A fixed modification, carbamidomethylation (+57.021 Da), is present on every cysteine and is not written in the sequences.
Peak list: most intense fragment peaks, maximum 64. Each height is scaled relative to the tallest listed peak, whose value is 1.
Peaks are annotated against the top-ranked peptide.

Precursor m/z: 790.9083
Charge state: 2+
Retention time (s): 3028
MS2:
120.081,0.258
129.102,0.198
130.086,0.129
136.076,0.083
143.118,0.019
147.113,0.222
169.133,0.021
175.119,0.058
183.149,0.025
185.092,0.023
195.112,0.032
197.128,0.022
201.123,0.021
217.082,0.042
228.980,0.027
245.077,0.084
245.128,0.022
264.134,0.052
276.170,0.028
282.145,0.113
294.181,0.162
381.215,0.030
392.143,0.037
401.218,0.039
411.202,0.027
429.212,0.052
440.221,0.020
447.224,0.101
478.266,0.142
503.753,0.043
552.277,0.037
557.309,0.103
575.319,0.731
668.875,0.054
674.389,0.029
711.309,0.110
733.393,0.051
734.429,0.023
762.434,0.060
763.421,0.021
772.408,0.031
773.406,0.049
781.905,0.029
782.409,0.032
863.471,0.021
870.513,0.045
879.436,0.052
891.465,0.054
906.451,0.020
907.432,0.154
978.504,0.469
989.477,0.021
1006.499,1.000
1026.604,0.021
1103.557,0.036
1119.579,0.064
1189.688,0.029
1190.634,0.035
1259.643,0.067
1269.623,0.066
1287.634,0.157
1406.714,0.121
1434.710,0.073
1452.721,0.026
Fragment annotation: imm F = 120.081 | y1-H2O = 129.102 | y1-NH3 = 130.086 | imm Y = 136.076 | y1 = 147.113 | int. PV-CO = 169.133 | int. PS = 185.092 | int. PP = 195.112 | int. PV = 197.128 | a2 = 217.082 | b2 = 245.077 | int. PPS-H2O = 264.134 | y2-H2O = 276.170 | int. PPS = 282.145 | y2 = 294.181 | y3 = 381.215 | b3 = 392.143 | int. PPSF = 429.212 | y4 = 478.266 | b8^2 = 503.753 | b9^2 = 552.277 | y5-H2O = 557.309 | y5 = 575.319 | y11^2 = 668.875 | y6 = 674.389 | b5 = 711.309 | y12^2 = 733.393 | parent-H2O^2 = 781.905 | parent-H2O^2+i = 782.409 | y8 = 870.513 | a7 = 879.436 | b7 = 907.432 | a8 = 978.504 | b8-NH3 = 989.477 | b8 = 1006.499 | y9 = 1026.604 | b9 = 1103.557 | y10 = 1189.688 | a11 = 1259.643 | b11-H2O = 1269.623 | b11 = 1287.634 | a12 = 1406.714 | b12 = 1434.710
First choice: DEFYRPVVPPSFK
Confidence in the match: 99%
Theoretical neutral mass: 1579.8035 Da
Matched intensity: 87%
Backbone bonds with an ion: 11 of 12
Order not fixed by the main ion series: P6-V7

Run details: The sample: organism: Metallosphaera javensis; material: whole cells; treatment: none (host monoculture). Enzyme: trypsin. The instrument was Orbitrap Exploris 480, and the fragmentation method was HCD.